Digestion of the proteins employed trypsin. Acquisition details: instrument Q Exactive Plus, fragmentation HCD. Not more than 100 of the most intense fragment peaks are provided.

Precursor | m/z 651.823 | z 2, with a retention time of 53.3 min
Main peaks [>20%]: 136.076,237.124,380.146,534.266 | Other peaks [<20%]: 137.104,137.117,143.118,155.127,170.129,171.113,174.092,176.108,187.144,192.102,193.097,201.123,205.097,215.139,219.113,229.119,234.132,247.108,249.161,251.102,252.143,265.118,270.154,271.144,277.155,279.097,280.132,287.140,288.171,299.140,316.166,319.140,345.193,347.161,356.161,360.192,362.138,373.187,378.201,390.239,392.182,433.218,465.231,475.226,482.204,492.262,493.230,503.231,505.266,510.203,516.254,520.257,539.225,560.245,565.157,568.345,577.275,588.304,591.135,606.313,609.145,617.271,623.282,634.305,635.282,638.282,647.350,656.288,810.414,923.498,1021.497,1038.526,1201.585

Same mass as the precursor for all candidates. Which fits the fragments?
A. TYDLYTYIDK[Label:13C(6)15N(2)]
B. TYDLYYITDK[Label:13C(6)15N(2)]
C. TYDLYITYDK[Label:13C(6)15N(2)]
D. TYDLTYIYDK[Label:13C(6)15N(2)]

C

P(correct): 99%
What each peak is: y1 at 155.127, y2 at 270.154, y3 at 433.218, y4 at 534.266, y5 at 647.350, y6 at 810.414, y7 at 923.498, y8 at 1038.526, y9 at 1201.585, b2 at 265.118, b3 at 380.146, b4 at 493.230, b5 at 656.288, y1-H2O at 137.117, y2-H2O at 252.143, y4-H2O at 516.254, y8-NH3 at 1021.497, b2-H2O at 247.108, b3-H2O at 362.138, b5-H2O at 638.282, a2 at 237.124, internal IT-CO at 187.144, internal DL-CO at 201.123, internal IT at 215.139, internal DL at 229.119, internal LY-CO at 249.161, internal YD-CO at 251.102, internal LY at 277.155, internal YD at 279.097, internal YIT-H2O at 360.192, internal YIT at 378.201, internal LYI at 390.239, internal YDL at 392.182, internal DLYI at 505.266, immonium Y at 136.076